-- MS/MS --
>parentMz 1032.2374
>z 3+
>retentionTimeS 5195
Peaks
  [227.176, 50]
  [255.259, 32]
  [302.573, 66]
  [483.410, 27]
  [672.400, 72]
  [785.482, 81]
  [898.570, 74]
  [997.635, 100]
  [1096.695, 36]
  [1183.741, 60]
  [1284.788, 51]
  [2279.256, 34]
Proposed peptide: ILVDLAQQQDKEVGDGTTSVVLIAAELLR
Match probability: 90%
Modified residues: none; Molecular formula: C135H232N36O46; Monoisotopic mass: 3093.6921 Da; Precursor error: -0.6 ppm; Share of listed intensity explained: 77%; Protein: T-complex protein 1 subunit alpha (ASPBRDRAFT_200508, A0A1L9U5E9); Species: Aspergillus brasiliensis; Measured neutral mass: 3093.690 Da; Order not shown by the fragments: V3-T17, A24-R29
Explained peaks:
ion	m/z
b2	227.176
y6	672.400
y7	785.482
y8	898.570
y9	997.635
y10	1096.695
y11	1183.741
y12	1284.788

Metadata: The biological source of the sample is Aspergillus brasiliensis CBS 101740. Protease used: trypsin. The data come from Q Exactive HF.